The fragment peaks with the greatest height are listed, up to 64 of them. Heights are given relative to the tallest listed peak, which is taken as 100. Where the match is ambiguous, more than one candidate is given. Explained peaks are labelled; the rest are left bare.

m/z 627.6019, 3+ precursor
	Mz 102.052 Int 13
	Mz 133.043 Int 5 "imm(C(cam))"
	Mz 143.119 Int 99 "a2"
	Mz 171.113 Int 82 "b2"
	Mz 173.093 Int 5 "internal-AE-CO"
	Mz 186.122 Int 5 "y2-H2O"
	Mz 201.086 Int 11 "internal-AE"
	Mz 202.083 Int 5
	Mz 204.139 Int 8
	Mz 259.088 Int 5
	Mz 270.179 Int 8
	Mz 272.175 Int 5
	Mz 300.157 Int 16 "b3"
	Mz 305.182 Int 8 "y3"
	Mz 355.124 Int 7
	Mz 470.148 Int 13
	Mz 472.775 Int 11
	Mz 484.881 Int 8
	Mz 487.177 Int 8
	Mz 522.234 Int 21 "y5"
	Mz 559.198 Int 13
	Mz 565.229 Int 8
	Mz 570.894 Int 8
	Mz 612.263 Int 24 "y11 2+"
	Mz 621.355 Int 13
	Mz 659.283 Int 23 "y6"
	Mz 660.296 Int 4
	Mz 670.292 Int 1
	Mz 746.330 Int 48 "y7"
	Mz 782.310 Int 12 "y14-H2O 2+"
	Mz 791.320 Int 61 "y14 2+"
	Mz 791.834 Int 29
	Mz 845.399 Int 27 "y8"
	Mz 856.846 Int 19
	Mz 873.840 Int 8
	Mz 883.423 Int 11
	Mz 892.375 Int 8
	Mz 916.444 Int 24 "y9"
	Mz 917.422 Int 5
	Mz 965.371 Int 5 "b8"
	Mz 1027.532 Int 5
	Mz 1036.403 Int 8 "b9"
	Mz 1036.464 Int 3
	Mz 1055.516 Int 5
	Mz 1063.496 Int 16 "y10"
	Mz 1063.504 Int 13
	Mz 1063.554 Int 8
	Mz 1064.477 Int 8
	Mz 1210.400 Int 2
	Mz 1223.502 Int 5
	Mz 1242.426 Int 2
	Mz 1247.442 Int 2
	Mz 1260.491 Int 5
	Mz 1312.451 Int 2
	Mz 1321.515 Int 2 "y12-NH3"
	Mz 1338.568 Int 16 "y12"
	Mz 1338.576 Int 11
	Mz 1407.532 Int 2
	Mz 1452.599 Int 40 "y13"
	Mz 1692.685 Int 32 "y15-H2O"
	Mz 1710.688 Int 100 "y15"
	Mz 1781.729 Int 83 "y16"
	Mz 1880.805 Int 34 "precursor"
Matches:
* VAEENDC[Carbamidomethyl]FAVSHGC[Carbamidomethyl]TGK (99%)
Monoisotopic mass: 1879.7829 Da
Observed mass: 1879.784 Da

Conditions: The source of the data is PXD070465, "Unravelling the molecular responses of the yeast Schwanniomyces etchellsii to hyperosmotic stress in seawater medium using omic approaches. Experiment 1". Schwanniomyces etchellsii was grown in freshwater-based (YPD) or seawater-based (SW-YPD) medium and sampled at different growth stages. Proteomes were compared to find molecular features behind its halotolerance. Sample details: organism: Schwanniomyces etchellsii; strain: CECT 11406; material: yeast cells. The sample was digested using trypsin. These spectra were measured on TripleTOF 6600+.